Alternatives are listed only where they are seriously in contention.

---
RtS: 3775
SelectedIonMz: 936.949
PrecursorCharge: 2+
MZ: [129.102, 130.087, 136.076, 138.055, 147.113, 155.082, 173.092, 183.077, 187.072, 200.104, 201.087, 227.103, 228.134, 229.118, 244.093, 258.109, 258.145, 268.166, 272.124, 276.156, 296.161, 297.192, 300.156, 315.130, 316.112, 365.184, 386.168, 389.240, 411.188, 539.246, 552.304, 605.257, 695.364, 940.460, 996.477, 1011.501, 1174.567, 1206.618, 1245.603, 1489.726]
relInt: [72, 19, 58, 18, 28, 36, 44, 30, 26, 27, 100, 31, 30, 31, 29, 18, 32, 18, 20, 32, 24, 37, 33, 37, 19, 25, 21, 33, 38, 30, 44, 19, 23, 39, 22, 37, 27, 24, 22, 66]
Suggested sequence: EALDAGAAYAGSTE[+14.0157]YIEK
Probability correct: 0.85
Alternative assignments: something unlisted (prob. 0.15)
Mods: methylation on E14 | Elemental formula: C82H125N19O31 | Theoretical neutral mass: 1871.8789 Da | Backbone bonds with an ion: 10 of 17 | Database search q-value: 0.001 | Protein: Large ribosomal subunit protein uL1 (rplA, Q73JJ4) | Protein's organism: Treponema denticola | Order taken from the database: E1-A2, L3-A7, G11-T13
What each peak is: 129.102 is y1-18 | 130.087 is y1-17 | 136.076 is Y immonium | 147.113 is y1 | 173.092 is a2 | 183.077 is b2-18 | 187.072 is int(DA) | 200.104 is int(AGA) | 201.087 is b2 | 229.118 is int(LD) | 244.093 is int(DAG) | 258.145 is y2-18 | 276.156 is y2 | 296.161 is b3-18 | 300.156 is int(ALD) | 315.130 is int(DAGA) | 389.240 is y3 | 411.188 is b4-18 | 539.246 is b6-18 | 552.304 is y4 | 695.364 is y5 | 940.460 is y8 | 1011.501 is y9 | 1174.567 is y10 | 1245.603 is y11

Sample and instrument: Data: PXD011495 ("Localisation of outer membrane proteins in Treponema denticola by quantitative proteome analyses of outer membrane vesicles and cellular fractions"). Species of origin: Treponema denticola ATCC 35405. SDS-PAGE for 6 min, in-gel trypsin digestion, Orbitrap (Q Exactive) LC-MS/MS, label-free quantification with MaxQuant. Sample conditions: strain: ATCC 35405. The protease used was trypsin. Instrument: Q Exactive, HCD.